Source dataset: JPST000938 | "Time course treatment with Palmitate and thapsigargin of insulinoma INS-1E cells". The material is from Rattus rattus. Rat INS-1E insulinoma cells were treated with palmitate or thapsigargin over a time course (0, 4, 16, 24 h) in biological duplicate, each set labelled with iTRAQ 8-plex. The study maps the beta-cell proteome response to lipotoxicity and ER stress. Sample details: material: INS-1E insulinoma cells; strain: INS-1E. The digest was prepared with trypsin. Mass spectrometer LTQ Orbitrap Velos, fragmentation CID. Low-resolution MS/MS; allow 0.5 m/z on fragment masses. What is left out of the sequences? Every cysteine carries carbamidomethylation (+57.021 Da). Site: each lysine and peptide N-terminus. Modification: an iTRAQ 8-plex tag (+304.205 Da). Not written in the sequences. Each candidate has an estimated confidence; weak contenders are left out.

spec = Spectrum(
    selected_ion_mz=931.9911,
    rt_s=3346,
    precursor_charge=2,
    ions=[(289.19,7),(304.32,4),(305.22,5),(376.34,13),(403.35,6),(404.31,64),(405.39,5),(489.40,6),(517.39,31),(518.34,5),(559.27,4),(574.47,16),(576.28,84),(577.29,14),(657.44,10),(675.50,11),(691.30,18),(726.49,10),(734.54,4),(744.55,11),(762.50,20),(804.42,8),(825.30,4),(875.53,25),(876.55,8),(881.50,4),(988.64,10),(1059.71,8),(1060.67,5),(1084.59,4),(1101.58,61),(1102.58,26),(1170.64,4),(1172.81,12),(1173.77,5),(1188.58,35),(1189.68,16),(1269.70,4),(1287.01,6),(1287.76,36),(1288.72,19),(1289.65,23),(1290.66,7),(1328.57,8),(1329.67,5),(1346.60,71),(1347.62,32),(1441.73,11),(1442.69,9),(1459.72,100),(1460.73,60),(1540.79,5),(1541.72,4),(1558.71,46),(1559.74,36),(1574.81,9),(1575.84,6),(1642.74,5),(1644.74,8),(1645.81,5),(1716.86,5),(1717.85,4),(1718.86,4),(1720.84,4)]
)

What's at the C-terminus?
The residue is arginine (R).

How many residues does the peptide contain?
Residue count: 15.

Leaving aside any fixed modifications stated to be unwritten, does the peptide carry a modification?
No, none to report.

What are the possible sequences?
{"VLGTSPEAIDSAENR": "99%"}

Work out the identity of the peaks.
289.19 (y2), 376.34 (a1), 404.31 (b1), 405.39 (b1 M+1), 517.39 (b2), 518.34 (b2 M+1), 559.27 (y5-NH3), 574.47 (b3), 576.28 (y5), 577.29 (y5 M+1), 657.44 (b4-H2O), 675.50 (b4), 691.30 (y6), 734.54 (a5), 744.55 (b5-H2O), 762.50 (b5), 804.42 (y7), 875.53 (y8), 876.55 (y8 M+1), 988.64 (b7), 1059.71 (b8), 1060.67 (b8 M+1), 1084.59 (y10-NH3), 1101.58 (y10), 1102.58 (y10 M+1), 1170.64 (y11-H2O), 1172.81 (b9), 1173.77 (b9 M+1), 1188.58 (y11), 1189.68 (y11 M+1), 1269.70 (b10-H2O), 1287.76 (b10), 1288.72 (b10 M+1), 1289.65 (y12), 1290.66 (y12 M+1), 1328.57 (y13-H2O), 1346.60 (y13), 1347.62 (y13 M+1), 1441.73 (y14-H2O), 1459.72 (y14), 1460.73 (y14 M+1), 1574.81 (b13), 1575.84 (b13 M+1)